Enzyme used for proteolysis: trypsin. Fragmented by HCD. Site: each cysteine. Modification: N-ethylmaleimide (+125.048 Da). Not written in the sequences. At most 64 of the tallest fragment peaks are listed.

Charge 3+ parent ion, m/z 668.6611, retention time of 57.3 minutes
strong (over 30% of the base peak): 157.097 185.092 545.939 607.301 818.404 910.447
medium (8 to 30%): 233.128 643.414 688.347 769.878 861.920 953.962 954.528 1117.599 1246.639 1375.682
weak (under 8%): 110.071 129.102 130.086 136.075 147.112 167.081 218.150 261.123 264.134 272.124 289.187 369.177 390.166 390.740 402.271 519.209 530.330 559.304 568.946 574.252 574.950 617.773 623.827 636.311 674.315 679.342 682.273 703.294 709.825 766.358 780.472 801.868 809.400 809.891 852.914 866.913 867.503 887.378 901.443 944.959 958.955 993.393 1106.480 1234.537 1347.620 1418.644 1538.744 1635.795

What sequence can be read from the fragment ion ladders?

The precursor, m/z 668.6611 with charge state 3+, has neutral mass 2002.961 Da.

y fragments, read from the C-terminus, starting with one water and one proton (19.018):
y1 147.112: +128.094 = K
y2 218.150: +71.038 = A
y3 289.187: +71.037 = A
y4 402.271: +113.084 = L/I
y5 530.330: +128.059 = Q
y6 643.414: +113.084 = L/I
y7 780.472: +137.058 = H
y8 867.503: +87.031 = S
y9 954.528: +87.025 = S
y10 1117.599: +163.071 = Y
y11 1246.639: +129.040 = E
y12 1375.682: +129.043 = E
y13 1538.744: +163.062 = Y
y14 1635.795: +97.051 = P
MH+ - last y ion: 368.17 = an unread stretch

b ions, from the N-terminus, starting at a proton (1.007):
b2 185.092: +184.085 = perhaps P + S (order unknown)
b4 369.177: +184.085 = perhaps P + S (order unknown)
b(n) 887.378: +518.201 = an unread stretch

The steps fix {184.085}{184.085}PYEEYSSHLQLAAK, where a mass stands for residues that they leave open. Any L could be I.

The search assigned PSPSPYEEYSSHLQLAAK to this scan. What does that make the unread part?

184.085: PS, 184.085 by calculation
184.085: PS, 184.085 by calculation
Peptide mass: 2002.964 Da (calculated).

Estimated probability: 99%
Annotated peaks: 147.112 -> y1, 218.150 -> y2, 289.187 -> y3, 402.271 -> y4, 530.330 -> y5, 643.414 -> y6, 780.472 -> y7, 390.740 -> y7 2+, 867.503 -> y8, 954.528 -> y9, 1117.599 -> y10, 559.304 -> y10 2+, 1246.639 -> y11, 623.827 -> y11 2+, 1375.682 -> y12, 688.347 -> y12 2+, 1538.744 -> y13, 769.878 -> y13 2+, 1635.795 -> y14, 818.404 -> y14 2+, 861.920 -> y15 2+, 574.950 -> y15 3+, 910.447 -> y16 2+, 607.301 -> y16 3+, 953.962 -> y17 2+, 636.311 -> y17 3+, 185.092 -> b2, 369.177 -> b4, 887.378 -> b8, 129.102 -> y1-H2O, 130.086 -> y1-NH3, 679.342 -> y12-H2O 2+, 809.400 -> y14-H2O 2+, 809.891 -> y14-NH3 2+, 852.914 -> y15-H2O 2+, 901.443 -> y16-H2O 2+, 944.959 -> y17-H2O 2+, 167.081 -> b2-H2O, 264.134 -> b3-H2O, 157.097 -> a2, 233.128 -> internal PY-CO, 261.123 -> internal PY, 272.124 -> internal SPS, 390.166 -> internal PYE, 519.209 -> internal PYEE, 574.252 -> internal PSPYE, 682.273 -> internal PYEEY, 703.294 -> internal PSPYEE, 110.071 -> immonium H, 136.075 -> immonium Y